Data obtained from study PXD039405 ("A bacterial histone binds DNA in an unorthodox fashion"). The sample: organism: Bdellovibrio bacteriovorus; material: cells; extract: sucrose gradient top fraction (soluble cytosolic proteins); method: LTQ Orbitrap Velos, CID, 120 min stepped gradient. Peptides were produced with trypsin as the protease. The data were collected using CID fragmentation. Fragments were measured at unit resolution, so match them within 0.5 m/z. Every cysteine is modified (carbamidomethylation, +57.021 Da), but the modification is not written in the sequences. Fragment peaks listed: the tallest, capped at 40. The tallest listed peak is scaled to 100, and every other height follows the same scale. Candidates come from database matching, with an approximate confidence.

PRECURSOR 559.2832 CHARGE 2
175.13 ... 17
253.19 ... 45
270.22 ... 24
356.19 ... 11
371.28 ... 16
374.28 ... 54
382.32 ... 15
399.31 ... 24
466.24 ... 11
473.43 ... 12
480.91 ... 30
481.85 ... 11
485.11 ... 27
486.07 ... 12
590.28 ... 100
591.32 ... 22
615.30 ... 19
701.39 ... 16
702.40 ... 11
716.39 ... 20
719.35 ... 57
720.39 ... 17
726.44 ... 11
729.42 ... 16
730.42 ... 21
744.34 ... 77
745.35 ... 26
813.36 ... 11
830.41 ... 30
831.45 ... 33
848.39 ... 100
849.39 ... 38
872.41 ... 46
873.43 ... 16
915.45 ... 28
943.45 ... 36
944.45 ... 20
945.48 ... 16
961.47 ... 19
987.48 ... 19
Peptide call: LREESEQAR
Conf.: 99%
Formula: C44H76N16O18 | Measured neutral mass: 1116.552 Da | Stretches of unproven order: L1-R2
Peak labels:
m/z 175.13: y1
m/z 253.19: b2-NH3
m/z 270.22: b2
m/z 356.19: y3-H2O
m/z 371.28: a3
m/z 374.28: y3
m/z 382.32: b3-NH3
m/z 399.31: b3
m/z 590.28: y5
m/z 591.32: y5 13C
m/z 615.30: b5
m/z 701.39: y6-H2O
m/z 716.39: a6
m/z 719.35: y6
m/z 720.39: y6 13C
m/z 726.44: b6-H2O
m/z 744.34: b6
m/z 745.35: b6 13C
m/z 848.39: y7
m/z 849.39: y7 13C
m/z 872.41: b7
m/z 873.43: b7 13C
m/z 915.45: a8
m/z 943.45: b8
m/z 944.45: b8 13C
m/z 987.48: y8-NH3